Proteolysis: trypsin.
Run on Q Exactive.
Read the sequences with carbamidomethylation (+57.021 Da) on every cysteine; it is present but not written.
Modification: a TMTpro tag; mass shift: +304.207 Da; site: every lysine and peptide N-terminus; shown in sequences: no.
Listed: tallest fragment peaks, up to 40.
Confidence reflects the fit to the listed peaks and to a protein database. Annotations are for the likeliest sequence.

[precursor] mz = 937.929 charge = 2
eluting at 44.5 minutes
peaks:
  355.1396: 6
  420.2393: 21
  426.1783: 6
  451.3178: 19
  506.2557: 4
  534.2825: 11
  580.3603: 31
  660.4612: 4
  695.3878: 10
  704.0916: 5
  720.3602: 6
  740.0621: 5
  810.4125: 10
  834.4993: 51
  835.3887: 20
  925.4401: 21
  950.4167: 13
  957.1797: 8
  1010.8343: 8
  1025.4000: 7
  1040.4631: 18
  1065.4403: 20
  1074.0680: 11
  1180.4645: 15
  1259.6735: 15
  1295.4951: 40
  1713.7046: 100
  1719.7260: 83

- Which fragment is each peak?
  451.3178 [y1 +K]; 580.3603 [y2 +E]; 695.3878 [y3 +D]; 810.4125 [y4 +D]; 925.4401 [y5 +D]; 1040.4631 [y6 +D]; 420.2393 [b1 +D]; 534.2825 [b2 +N]; 720.3602 [b3 +W]; 835.3887 [b4 +D]; 950.4167 [b5 +D]; 1065.4403 [b6 +D]; 1180.4645 [b7 +D]; 1295.4951 [b8 +D]

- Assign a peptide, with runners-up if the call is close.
    DNWDDDDDEK, probability 99%

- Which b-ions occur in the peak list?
  b1, b2, b3, b4, b5, b6, b7 and b8.

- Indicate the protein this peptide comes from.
  Eukaryotic translation initiation factor 3 subunit J (EIF3J, O75822), residues 50 to 59.